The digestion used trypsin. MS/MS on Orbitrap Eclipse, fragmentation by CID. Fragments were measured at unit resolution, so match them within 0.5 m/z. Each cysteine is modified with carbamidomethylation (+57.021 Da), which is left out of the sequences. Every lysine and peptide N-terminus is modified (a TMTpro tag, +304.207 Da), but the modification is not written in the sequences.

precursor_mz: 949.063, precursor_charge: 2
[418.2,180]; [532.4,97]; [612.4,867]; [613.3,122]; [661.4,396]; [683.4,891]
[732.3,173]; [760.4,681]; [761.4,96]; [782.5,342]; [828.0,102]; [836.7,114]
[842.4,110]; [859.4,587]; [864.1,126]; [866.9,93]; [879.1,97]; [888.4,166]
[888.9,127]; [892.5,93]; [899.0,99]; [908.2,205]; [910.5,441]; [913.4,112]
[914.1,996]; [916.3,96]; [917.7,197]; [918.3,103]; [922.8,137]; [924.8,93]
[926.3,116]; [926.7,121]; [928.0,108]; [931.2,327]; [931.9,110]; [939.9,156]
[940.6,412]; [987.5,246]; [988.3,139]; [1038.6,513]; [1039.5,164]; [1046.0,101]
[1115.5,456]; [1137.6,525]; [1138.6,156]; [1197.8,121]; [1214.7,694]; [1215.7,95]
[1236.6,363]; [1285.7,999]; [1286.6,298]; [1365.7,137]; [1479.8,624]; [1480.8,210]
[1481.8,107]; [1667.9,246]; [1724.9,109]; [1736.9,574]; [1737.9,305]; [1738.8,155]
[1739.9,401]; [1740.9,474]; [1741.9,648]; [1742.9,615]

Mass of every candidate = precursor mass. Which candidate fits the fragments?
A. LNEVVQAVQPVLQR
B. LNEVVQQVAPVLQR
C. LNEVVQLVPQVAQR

Chosen: B (LNEVVQQVAPVLQR).

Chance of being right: 0.99
Annotation:
b1	418.2
b2	532.4
y5	612.4
y5 isotope	613.3
b3	661.4
y6	683.4
b4	760.4
b4 isotope	761.4
y7	782.5
b5-NH3	842.4
b5	859.4
y8-H2O	892.5
y8	910.5
p-H2O 2+	939.9
b6	987.5
y9	1038.6
y9 isotope	1039.5
b7	1115.5
y10	1137.6
y10 isotope	1138.6
b8	1214.7
b8 isotope	1215.7
y11	1236.6
b9	1285.7
b9 isotope	1286.6
y12	1365.7
y13	1479.8
y13 isotope	1480.8